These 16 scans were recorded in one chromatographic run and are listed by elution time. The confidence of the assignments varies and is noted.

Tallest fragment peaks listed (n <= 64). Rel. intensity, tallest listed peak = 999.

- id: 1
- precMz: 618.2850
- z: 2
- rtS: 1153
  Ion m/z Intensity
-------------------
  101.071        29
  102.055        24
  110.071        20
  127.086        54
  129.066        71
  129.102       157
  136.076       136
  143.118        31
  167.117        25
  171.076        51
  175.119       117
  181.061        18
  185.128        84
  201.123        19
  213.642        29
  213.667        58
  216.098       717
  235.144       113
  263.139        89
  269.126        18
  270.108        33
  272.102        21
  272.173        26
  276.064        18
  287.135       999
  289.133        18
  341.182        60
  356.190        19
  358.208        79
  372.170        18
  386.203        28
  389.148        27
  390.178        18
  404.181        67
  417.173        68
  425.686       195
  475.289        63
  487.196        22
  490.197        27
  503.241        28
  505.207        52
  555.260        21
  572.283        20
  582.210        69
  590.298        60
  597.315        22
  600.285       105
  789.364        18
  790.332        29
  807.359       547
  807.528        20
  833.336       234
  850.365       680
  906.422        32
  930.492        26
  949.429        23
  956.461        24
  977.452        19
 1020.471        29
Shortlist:
* TNAVPK[Carbamyl]SC[Carbamidomethyl]C[Carbamidomethyl]R (very likely, 90%)
Elemental formula: C47H82N18O17S2; Theoretical neutral mass: 1234.5547 Da; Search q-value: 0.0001
Peak identities: 175.12 y1 | 216.10 b2 | 269.13 b3-H2O | 270.11 b3-NH3 | 287.14 b3 | 356.19 internal PK[Carbamyl]S | 358.21 a4 | 386.20 b4 | 417.17 y6-NH3²⁺ | 425.69 y6²⁺ | 582.21 y4 | 833.34 y6-NH3 | 850.37 y6 | 949.43 y7 | 1020.47 y8

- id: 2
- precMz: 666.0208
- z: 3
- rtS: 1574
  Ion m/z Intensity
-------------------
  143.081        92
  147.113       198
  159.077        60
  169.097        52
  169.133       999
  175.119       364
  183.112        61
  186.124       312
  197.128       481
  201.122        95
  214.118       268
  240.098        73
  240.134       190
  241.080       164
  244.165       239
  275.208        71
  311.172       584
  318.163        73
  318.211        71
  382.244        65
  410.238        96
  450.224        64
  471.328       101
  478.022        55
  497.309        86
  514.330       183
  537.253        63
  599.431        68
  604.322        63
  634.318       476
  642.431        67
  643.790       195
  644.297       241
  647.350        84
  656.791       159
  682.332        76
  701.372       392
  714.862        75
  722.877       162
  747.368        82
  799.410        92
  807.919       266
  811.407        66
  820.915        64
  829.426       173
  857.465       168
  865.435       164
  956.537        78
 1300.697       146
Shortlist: unidentified

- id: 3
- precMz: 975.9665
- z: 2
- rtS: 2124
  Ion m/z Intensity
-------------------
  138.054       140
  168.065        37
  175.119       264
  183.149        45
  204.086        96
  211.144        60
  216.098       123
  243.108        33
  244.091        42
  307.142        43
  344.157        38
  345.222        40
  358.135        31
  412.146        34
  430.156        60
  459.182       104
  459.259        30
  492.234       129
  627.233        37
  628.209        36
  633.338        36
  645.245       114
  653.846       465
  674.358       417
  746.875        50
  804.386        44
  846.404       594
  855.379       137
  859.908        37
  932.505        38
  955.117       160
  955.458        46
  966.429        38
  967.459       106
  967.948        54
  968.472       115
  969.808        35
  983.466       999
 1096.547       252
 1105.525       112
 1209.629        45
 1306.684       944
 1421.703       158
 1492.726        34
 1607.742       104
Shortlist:
* TNQDADPLIHGDSQNAVR (likely, 75%)
* none of these (long shot, 25%)
Peak identities: 175.12 y1 | 183.15 internal PL-CO | 211.14 internal PL | 216.10 b2 | 243.11 internal NQ | 244.09 internal QD | 344.16 b3 | 345.22 y3 | 358.14 internal NQD | 430.16 internal QDAD | 459.18 b4 | 459.26 y4 | 492.23 y9²⁺ | 627.23 b6-H2O | 633.34 internal PLIHGD | 645.25 b6 | 653.85 y12²⁺ | 674.36 y6 | 746.88 y14²⁺ | 804.39 y15²⁺ | 846.40 y8 | 855.38 b8 | 859.91 y16-NH3²⁺ | 966.43 y9-NH3 | 967.46 parent-NH3²⁺ | 968.47 b9 | 983.47 y9 | 1096.55 y10 | 1105.53 b10 | 1209.63 y11 | 1306.68 y12 | 1421.70 y13 | 1492.73 y14

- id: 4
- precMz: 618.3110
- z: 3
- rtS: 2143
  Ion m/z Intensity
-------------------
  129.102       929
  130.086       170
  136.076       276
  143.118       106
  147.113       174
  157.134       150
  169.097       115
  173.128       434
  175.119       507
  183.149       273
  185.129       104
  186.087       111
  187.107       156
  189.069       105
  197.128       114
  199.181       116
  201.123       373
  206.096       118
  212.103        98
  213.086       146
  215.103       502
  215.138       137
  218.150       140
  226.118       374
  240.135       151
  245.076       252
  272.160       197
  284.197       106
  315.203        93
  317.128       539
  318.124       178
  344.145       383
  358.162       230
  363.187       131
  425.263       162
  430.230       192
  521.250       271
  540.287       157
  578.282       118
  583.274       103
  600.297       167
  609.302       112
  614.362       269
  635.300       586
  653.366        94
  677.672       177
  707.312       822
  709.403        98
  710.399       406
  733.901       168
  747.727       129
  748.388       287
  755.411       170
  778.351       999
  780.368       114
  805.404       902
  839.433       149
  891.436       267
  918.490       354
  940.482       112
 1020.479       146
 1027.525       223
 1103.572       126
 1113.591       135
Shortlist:
* DKNIEPQSTEGIDLHR selected as M+1 (very likely, 95%)
Elemental formula: C77H126N24O29; Theoretical neutral mass: 1850.9123 Da; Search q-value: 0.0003
Peak identities: 175.12 y1 | 226.12 b2-H2O | 425.26 y3 | 540.29 y4 | 578.28 y10²⁺ | 583.27 b5-NH3 | 600.30 b5 | 653.37 y5 | 710.40 y6 | 839.43 y7 | 940.48 y8 | 1027.53 y9

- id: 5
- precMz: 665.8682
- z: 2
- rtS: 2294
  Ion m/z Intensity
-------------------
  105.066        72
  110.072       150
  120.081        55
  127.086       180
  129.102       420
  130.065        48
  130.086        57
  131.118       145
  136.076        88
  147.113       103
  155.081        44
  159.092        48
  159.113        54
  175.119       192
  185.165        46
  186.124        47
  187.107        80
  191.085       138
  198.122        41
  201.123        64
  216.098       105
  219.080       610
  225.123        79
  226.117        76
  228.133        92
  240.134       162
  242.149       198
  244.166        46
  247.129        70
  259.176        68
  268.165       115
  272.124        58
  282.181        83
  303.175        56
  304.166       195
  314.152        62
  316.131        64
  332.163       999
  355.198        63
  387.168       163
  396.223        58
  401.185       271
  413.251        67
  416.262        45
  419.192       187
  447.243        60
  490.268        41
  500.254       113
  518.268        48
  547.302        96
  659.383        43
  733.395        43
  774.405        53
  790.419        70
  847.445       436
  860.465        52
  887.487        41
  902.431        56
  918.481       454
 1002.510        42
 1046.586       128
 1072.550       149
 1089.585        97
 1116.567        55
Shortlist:
* IQK[Carbamyl]AGGSVMIQR (very likely, 90%)
Elemental formula: C55H99N19O17S; Theoretical neutral mass: 1329.7187 Da; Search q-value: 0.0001
Peak identities: 175.12 y1 | 225.12 b2-NH3 | 242.15 b2 | 303.18 y2 | 396.22 b3-NH3 | 413.25 b3 | 416.26 y3 | 547.30 y4 | 733.40 y6 | 790.42 y7 | 847.45 y8 | 918.48 y9 | 1072.55 y10-NH3 | 1089.59 y10

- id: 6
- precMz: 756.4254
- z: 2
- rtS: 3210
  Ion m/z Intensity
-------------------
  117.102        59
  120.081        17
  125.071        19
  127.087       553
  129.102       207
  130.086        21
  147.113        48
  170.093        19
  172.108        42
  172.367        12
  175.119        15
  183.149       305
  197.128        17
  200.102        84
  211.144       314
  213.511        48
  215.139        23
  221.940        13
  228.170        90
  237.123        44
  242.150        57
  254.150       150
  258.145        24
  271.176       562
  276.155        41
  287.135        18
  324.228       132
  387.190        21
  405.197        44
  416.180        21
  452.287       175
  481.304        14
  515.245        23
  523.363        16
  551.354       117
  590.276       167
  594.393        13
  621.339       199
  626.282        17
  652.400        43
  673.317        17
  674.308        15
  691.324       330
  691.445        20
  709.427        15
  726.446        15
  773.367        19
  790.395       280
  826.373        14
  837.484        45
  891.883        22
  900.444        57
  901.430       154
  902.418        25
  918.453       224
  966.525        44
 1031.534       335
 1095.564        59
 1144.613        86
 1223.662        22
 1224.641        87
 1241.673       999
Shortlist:
* VK[Carbamyl]PLLQVTGQEEK (very likely, 90%)
Elemental formula: C66H114N18O22; Theoretical neutral mass: 1510.8355 Da
Peak identities: 129.10 y1-H2O | 130.09 y1-NH3 | 147.11 y1 | 183.15 internal PL-CO | 211.14 internal PL | 242.15 internal LQ | 254.15 b2-NH3 | 258.15 y2-H2O | 271.18 b2 | 276.16 y2 | 287.14 internal TGQ | 324.23 internal PLL | 387.19 y3-H2O | 405.20 y3 | 416.18 internal TGQE | 452.29 internal PLLQ | 515.25 y4-H2O | 551.35 internal PLLQV | 590.28 y5 | 594.39 b5 | 621.34 y11²⁺ | 652.40 internal PLLQVT | 673.32 y6-H2O | 691.32 y6 | 773.37 y7-NH3 | 790.40 y7 | 900.44 y8-H2O | 901.43 y8-NH3 | 918.45 y8 | 1031.53 y9 | 1144.61 y10 | 1223.66 y11-H2O | 1224.64 y11-NH3 | 1241.67 y11

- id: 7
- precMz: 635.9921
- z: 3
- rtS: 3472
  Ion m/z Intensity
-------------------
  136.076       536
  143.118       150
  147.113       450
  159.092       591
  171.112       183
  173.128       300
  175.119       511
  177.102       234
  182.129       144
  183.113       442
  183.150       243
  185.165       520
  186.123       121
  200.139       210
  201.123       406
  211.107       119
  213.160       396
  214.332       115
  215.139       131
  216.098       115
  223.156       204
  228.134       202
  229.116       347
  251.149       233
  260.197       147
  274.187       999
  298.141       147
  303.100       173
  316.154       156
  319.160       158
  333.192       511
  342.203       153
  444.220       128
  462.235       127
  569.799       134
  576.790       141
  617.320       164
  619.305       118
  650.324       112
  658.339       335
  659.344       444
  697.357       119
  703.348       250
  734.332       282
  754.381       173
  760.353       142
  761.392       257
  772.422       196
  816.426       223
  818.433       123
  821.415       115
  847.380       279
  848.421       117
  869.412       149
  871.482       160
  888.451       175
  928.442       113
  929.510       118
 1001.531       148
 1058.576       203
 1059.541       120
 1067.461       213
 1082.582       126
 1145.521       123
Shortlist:
* QVEVYFHLLDRDGNAK selected as M+2 (toss-up, 50%)
* Q[Deamidated]VEVYFHLLDRDGNAK selected as M+1 (long shot, 15%)
* none of these (long shot, 35%)
Peak identities under the best match: 136.08 imm(Y) | 147.11 y1 | 200.14 a2 | 201.12 y2-NH3 | 211.11 b2-NH3 | 228.13 b2 | 569.80 y10²⁺ | 619.31 b5 | 888.45 y8 | 1001.53 y9

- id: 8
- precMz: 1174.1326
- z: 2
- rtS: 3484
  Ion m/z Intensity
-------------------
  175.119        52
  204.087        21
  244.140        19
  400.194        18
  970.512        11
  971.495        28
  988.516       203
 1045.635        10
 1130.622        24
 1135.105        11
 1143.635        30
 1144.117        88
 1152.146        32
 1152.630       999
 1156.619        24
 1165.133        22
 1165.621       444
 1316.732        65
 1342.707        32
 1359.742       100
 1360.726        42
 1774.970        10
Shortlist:
* SRVVFTALK[Carbamyl]QADQSSIGVNQR (long shot, 35%)
* none of these (likely, 65%)
Peak identities: 175.12 y1 | 244.14 b2 | 400.19 y3-NH3 | 970.51 y9-H2O | 971.50 y9-NH3 | 988.52 y9 | 1045.64 b9 | 1130.62 y20²⁺ | 1165.13 parent-H2O²⁺ | 1165.62 parent-NH3²⁺ | 1342.71 b12-NH3 | 1359.74 b12 | 1774.97 b16

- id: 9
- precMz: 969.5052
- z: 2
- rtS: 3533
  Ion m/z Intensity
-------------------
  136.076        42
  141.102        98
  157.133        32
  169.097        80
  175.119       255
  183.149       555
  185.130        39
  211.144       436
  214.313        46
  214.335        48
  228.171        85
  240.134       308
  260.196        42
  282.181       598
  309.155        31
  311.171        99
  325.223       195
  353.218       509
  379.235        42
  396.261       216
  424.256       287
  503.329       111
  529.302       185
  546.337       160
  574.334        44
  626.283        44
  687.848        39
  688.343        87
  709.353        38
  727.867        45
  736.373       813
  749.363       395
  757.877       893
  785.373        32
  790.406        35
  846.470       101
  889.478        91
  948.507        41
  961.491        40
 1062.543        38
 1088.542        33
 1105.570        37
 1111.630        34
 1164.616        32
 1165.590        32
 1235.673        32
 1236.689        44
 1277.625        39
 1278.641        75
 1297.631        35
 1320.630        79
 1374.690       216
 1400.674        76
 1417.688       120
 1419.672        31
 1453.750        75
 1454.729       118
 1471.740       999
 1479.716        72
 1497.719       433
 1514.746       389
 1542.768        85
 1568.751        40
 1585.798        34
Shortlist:
* AAPIAPPNTTDVEDSIK[Carbamyl]R (likely, 80%)
* none of these (long shot, 20%)
Peak identities: 141.10 internal AP-CO | 157.13 internal IA-CO | 169.10 internal AP | 175.12 y1 | 183.15 internal PI-CO | 185.13 internal IA | 211.14 internal PI | 240.13 b3 | 282.18 internal API | 309.16 internal PPN | 325.22 a4 | 353.22 b4 | 379.24 internal PIAP | 396.26 a5 | 424.26 b5 | 529.30 y4-NH3 | 546.34 y4 | 626.28 internal PPNTTD | 709.35 y12²⁺ | 749.36 y13-NH3²⁺ | 757.88 y13²⁺ | 790.41 y6 | 889.48 y7 | 1088.54 y9-NH3 | 1277.63 b13 | 1320.63 y11 | 1400.67 y12-NH3 | 1417.69 y12 | 1479.72 b15 | 1497.72 y13-NH3 | 1514.75 y13 | 1568.75 y14-NH3 | 1585.80 y14

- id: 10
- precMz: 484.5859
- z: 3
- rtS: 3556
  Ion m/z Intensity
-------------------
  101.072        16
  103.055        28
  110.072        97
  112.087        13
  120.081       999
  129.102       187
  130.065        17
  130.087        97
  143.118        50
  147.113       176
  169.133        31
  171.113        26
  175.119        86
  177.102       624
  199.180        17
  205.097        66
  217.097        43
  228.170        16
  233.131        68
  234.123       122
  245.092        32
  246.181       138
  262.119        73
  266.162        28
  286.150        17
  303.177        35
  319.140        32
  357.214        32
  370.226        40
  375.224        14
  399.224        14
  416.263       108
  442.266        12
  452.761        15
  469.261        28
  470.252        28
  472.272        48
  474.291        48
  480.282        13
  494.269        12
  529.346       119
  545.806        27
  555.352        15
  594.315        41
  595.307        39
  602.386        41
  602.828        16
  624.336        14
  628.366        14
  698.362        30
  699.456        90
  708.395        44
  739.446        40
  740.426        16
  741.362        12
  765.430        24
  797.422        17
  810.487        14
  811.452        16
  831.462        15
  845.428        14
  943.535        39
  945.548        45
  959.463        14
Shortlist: unidentified

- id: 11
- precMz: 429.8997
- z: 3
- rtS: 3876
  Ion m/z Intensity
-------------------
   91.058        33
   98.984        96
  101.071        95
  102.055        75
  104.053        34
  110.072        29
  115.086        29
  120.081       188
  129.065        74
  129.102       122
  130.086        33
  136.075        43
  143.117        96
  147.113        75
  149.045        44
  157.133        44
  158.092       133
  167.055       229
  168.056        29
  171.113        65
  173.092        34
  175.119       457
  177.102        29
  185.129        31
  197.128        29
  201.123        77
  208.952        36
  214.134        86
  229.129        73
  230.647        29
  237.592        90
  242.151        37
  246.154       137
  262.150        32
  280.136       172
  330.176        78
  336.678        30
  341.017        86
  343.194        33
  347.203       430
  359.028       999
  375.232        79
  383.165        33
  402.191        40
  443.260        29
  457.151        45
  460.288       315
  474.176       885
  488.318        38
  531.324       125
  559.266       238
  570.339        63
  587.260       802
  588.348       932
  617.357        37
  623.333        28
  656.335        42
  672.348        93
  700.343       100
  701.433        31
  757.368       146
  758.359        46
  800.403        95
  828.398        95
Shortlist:
* [Acetyl]-C[Carbamidomethyl]RDIIGALTAR (very likely, 85%)
* none of these (long shot, 15%)
Elemental formula: C53H94N18O17S; Theoretical neutral mass: 1286.6765 Da; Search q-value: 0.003
Peak identities: 101.07 internal GA-CO | 129.07 internal GA | 143.12 internal IG-CO | 157.13 internal AL-CO | 158.09 y1-NH3 | 171.11 internal IG | 173.09 internal TA | 175.12 y1 | 185.13 internal AL | 229.13 y2-NH3 | 230.65 y4²⁺ | 237.59 b3²⁺ | 242.15 internal IGA | 246.15 y2 | 330.18 y3-NH3 | 347.20 y3 | 443.26 y4-NH3 | 457.15 b3-NH3 | 460.29 y4 | 474.18 b3 | 531.32 y5 | 559.27 a4 | 570.34 y6-H2O | 587.26 b4 | 588.35 y6 | 672.35 a5 | 700.34 b5 | 701.43 y7 | 757.37 b6 | 800.40 a7 | 828.40 b7

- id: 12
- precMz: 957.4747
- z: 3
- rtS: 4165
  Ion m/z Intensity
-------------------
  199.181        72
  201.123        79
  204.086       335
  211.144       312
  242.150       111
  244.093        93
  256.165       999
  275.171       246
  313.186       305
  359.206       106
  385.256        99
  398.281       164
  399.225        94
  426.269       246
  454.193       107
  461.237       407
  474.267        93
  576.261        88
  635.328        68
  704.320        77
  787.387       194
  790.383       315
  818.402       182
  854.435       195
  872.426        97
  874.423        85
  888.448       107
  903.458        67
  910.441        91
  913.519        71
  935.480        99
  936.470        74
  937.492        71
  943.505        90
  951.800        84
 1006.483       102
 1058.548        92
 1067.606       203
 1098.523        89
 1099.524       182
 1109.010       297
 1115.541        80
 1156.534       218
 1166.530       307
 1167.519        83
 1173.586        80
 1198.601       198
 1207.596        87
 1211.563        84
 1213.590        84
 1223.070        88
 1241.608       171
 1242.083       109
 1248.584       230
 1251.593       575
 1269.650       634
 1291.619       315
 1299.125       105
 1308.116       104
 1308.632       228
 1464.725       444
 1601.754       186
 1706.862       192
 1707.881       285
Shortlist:
* AAIIGLDGGASWTTAGHPNGIALQDGEGAK and a sodium ion in place of a proton (+21.982 Da), position not fixed by the fragments (toss-up, 40%)
* none of these (toss-up, 60%)
Peak identities: 201.12 y2-NH3 | 242.15 internal LQ | 244.09 internal QD | 256.17 b3 | 275.17 y3 | 313.19 internal ALQ | 426.27 b5 | 461.24 y5 | 576.26 y6 | 635.33 y13²⁺ | 704.32 y7 | 818.40 y17²⁺ | 872.43 y27³⁺ | 888.45 y9 | 951.80 parent-NH3³⁺ | 1058.55 y11 | 1166.53 y24²⁺ | 1223.07 y25²⁺ | 1251.59 y26²⁺ | 1269.65 y13 | 1299.13 y27-H2O²⁺ | 1308.12 y27²⁺ | 1464.73 b16 | 1601.75 b17

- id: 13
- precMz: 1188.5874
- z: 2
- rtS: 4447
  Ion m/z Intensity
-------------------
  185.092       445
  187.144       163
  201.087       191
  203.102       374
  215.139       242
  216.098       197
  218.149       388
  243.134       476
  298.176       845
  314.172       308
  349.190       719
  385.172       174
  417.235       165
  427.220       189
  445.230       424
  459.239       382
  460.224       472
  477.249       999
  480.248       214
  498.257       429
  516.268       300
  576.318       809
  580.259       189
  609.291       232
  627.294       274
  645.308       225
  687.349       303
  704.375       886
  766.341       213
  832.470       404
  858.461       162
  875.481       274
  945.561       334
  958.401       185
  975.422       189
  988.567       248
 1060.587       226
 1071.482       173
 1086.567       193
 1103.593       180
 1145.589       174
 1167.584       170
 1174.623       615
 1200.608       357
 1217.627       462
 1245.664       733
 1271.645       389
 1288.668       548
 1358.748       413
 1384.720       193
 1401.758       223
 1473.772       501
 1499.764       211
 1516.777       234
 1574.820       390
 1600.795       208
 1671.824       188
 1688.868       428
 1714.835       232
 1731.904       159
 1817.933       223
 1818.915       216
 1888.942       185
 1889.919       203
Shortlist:
* TTLEAENTDLANDLK[Carbamyl]QVQMAK (very likely, 85%)
* none of these (long shot, 15%)
Elemental formula: C98H166N28O38S; Theoretical neutral mass: 2375.1639 Da; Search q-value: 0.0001
Peak identities: 185.09 b2-H2O | 187.14 internal TL-CO | 201.09 internal EA | 203.10 b2 | 215.14 internal TL | 216.10 internal NT | 218.15 y2 | 243.13 internal LE | 298.18 b3-H2O | 314.17 internal LEA | 349.19 y3 | 417.24 a4 | 427.22 b4-H2O | 445.23 b4 | 459.24 y4-H2O | 460.22 y4-NH3 | 477.25 y4 | 498.26 b5-H2O | 516.27 b5 | 576.32 y5 | 627.29 b6-H2O | 645.31 b6 | 687.35 y6-NH3 | 704.38 y6 | 858.46 y7-NH3 | 875.48 y7 | 958.40 b9-NH3 | 975.42 b9 | 988.57 y8 | 1071.48 b10-NH3 | 1086.57 y9-NH3 | 1103.59 y9 | 1200.61 y10-NH3 | 1217.63 y10 | 1271.65 y11-NH3 | 1288.67 y11 | 1384.72 y12-NH3 | 1401.76 y12 | 1499.76 y13-NH3 | 1516.78 y13 | 1600.80 y14-NH3 | 1714.84 y15-NH3

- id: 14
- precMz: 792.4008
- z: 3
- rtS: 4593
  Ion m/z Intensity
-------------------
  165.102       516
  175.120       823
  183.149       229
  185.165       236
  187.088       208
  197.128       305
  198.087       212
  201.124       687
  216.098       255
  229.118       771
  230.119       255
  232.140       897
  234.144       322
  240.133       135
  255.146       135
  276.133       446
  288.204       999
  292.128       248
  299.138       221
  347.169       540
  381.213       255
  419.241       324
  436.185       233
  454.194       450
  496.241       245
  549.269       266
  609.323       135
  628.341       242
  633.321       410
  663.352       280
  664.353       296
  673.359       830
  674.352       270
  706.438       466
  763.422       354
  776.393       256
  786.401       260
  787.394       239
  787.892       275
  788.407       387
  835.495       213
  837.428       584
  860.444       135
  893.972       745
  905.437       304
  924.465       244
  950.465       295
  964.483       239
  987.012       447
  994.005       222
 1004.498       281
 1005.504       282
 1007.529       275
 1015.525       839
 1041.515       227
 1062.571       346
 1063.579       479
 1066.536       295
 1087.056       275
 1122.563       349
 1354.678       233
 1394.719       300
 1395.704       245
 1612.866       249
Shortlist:
* GANTGWIVNDVRTETALLDDGR selected as M+2 (very likely, 90%)
Elemental formula: C100H161N31O36; Theoretical neutral mass: 2372.1721 Da; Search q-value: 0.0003
Peak identities: 175.12 y1 | 232.14 y2 | 347.17 y3 | 633.32 b12-H2O²⁺ | 664.35 y12-H2O²⁺ | 673.36 y12²⁺ | 787.89 y14²⁺ | 837.43 y15²⁺ | 860.44 y8 | 893.97 y16²⁺ | 987.01 y17²⁺ | 1005.50 b19-NH3²⁺ | 1015.53 y18²⁺

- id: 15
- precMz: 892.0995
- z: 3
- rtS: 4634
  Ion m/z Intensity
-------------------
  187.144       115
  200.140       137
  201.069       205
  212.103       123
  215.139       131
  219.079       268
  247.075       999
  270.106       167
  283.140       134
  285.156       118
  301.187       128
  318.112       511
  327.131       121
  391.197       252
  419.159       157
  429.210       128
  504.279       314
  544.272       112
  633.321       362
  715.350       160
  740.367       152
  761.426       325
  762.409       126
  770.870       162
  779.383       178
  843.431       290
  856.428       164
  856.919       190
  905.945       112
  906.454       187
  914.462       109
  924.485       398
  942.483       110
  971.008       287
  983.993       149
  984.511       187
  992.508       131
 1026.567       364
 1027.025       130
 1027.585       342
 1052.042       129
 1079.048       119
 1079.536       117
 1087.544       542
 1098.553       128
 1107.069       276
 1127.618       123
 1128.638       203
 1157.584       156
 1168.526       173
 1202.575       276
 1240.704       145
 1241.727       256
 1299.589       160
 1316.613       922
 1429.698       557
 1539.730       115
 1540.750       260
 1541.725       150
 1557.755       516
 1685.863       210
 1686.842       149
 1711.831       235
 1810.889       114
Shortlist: none found

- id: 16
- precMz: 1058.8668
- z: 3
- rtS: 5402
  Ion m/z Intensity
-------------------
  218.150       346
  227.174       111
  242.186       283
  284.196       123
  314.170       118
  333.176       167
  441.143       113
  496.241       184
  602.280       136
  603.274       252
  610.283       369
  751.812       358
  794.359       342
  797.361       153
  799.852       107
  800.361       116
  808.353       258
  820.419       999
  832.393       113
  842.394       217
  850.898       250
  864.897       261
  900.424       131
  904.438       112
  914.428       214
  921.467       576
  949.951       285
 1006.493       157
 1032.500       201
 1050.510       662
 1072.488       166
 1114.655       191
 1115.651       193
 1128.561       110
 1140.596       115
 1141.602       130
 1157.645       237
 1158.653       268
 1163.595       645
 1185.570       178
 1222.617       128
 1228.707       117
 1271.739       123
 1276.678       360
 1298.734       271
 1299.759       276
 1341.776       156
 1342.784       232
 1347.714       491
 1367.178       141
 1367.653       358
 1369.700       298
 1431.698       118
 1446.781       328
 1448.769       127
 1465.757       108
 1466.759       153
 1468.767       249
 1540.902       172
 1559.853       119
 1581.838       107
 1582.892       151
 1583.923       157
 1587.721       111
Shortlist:
* AELKC[Carbamidomethyl]ETSGNFENLLVALLETPINYDAK plus a sodium ion in place of a proton (+21.982 Da), site not determined (very likely, 90%)
Peak identities: 218.15 y2 | 227.17 internal LL | 242.19 internal LK | 284.20 internal LVA | 314.17 b3 | 333.18 y3 | 496.24 y4 | 603.27 internal PINYD | 610.28 y5 | 751.81 b13²⁺ | 808.35 b14²⁺ | 820.42 y7 | 832.39 b7 | 864.90 b15²⁺ | 904.44 y8-NH3 | 914.43 b16²⁺ | 921.47 y8 | 949.95 b17²⁺ | 1006.49 b18²⁺ | 1032.50 y9-H2O | 1050.51 y9 | 1163.60 y10 | 1222.62 y22²⁺ | 1276.68 y11 | 1347.71 y12 | 1446.78 y13 | 1559.85 y14

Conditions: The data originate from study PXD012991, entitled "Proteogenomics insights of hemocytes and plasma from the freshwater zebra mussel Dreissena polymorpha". The sample is from Dreissena polymorpha. Proteogenomic study of zebra mussel hemolymph combining RNA-seq-derived protein databases with shotgun proteomics to discover immune proteins in hemocytes and plasma. Four hemolymph-derived protein samples were analysed. Proteolysis: trypsin. The instrument in this experiment was Q Exactive.